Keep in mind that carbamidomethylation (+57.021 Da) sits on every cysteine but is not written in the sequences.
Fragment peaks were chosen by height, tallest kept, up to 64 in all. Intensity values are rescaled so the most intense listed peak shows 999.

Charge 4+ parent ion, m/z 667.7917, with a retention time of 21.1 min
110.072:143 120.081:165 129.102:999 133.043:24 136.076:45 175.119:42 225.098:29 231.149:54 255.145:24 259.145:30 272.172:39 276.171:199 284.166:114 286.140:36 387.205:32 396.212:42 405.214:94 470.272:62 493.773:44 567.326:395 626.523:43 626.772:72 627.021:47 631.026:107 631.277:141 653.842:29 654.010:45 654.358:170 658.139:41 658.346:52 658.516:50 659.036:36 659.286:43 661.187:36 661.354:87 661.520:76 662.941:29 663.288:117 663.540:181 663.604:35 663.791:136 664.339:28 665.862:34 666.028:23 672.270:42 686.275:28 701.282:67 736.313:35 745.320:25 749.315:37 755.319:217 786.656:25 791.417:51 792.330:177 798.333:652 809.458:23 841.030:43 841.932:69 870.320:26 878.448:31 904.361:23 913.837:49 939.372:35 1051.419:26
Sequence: FKEGTCQRGDQCCYSHSPPTPR
Confidence in the match: 99%
Lower-ranked matches: none found
Modified residues: only the fixed ones
Matched intensity: 60%
Backbone bonds with an ion: 12 of 21
Protein match: tRNA (guanine(26)-N(2))-dimethyltransferase (TRMT1, Q9NXH9)
Residues: 609-630
Observed mass: 2667.138 Da
Order not fixed by the main ion series: T5-D10, Q11-Y14, P19-T20
Explained peaks: 110.072 imm(H), 120.081 imm(F), 133.043 imm(C(cam)), 136.076 imm(Y), 175.119 y1, 225.098 internal SH, 255.145 y2-NH3, 259.145 b2-NH3, 272.172 y2, 276.171 b2, 284.166 y5²⁺, 387.205 b3-H2O, 396.212 y7²⁺, 405.214 b3, 470.272 y4, 567.326 y5, 631.026 y21⁴⁺, 631.277 y21⁴⁺ isotope, 654.358 y6, 663.288 parent-H2O⁴⁺, 663.540 parent-NH3⁴⁺, 663.791 parent-NH3⁴⁺ isotope, 672.270 b16³⁺, 701.282 b17³⁺, 736.313 y18³⁺, 745.320 y12²⁺, 755.319 y19³⁺, 791.417 y7, 798.333 y20³⁺, 841.030 y21³⁺, 878.448 y8, 939.372 b15²⁺, 1051.419 b17²⁺

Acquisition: Origin (species): Homo sapiens. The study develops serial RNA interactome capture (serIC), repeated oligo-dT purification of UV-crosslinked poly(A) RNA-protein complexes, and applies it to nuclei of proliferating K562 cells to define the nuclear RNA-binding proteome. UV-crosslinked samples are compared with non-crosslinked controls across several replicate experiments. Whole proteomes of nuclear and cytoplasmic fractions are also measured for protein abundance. The sample: strain: K562; material: cytoplasmic fraction; extract: total protein; method: nanoLC-MS/MS Q Exactive Plus, data-dependent; fraction: unfractionated. enzyme=trypsin. Ion dissociation was performed by HCD.